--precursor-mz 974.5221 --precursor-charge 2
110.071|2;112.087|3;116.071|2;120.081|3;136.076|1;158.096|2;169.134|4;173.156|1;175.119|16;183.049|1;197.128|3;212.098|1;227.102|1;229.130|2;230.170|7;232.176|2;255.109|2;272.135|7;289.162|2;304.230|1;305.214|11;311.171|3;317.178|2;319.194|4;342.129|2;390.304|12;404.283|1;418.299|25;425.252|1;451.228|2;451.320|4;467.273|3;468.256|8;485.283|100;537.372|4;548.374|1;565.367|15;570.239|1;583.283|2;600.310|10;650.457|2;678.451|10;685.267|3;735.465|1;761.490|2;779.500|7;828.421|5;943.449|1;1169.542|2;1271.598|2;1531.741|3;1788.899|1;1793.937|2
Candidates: {"[+304.2071]-LFLTPEDLDDPVNR": "99%"}
Modifications: a TMTpro tag on the N-terminus | Calculated mass: 1947.0274 Da | Intensity explained: 85% | Source protein: Pseudouridylate synthase PUS7L (PUS7L, Q9H0K6) | Observed mass: 1947.030 Da
Labelled peaks:
110.071|2 "?";112.087|3 "immonium R-17";116.071|2 "?";120.081|3 "immonium F";136.076|1 "?";158.096|2 "?";169.134|4 "internal PV-28";173.156|1 "?";175.119|16 "y(1)";183.049|1 "?";197.128|3 "internal PV";212.098|1 "?";227.102|1 "internal PE";229.130|2 "?";230.170|7 "?";232.176|2 "?";255.109|2 "?";272.135|7 "y(2)-17";289.162|2 "y(2)";304.230|1 "?";305.214|11 "cleaved tag";311.171|3 "internal PVN";317.178|2 "?";319.194|4 "?";342.129|2 "internal PED";390.304|12 "a(1)";404.283|1 "?";418.299|25 "b(1)";425.252|1 "?";451.228|2 "?";451.320|4 "?";467.273|3 "y(4)-18";468.256|8 "y(4)-17";485.283|100 "y(4)";537.372|4 "a(2)";548.374|1 "?";565.367|15 "b(2)";570.239|1 "internal PEDLD";583.283|2 "y(5)-17";600.310|10 "y(5)";650.457|2 "a(3)";678.451|10 "b(3)";685.267|3 "internal PEDLDD";735.465|1 "?";761.490|2 "b(4)-18";779.500|7 "b(4)";828.421|5 "y(7)";943.449|1 "y(8)";1169.542|2 "y(10)";1271.598|2 "?";1531.741|3 "?";1788.899|1 "?";1793.937|2 "?"

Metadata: Sample origin: Homo sapiens. The study profiled the effects of 46 drugs and 8 tool compounds with different levels of liver-injury concern on the secretome of HepaRG hepatocyte-like cells, using TMT-based proteomics. Intracellular thermal proteome profiling was used to link dysregulated mechanisms to extracellular markers. Secretome or cell samples prepared by SP3 with trypsin/LysC digestion, TMT or TMTpro labelling, and high-pH reversed-phase fractionation. Nano-LC C18 (50 cm) separation, data-dependent HCD on Q Exactive or Orbitrap Fusion Lumos. Enzymatic digestion was performed using trypsin.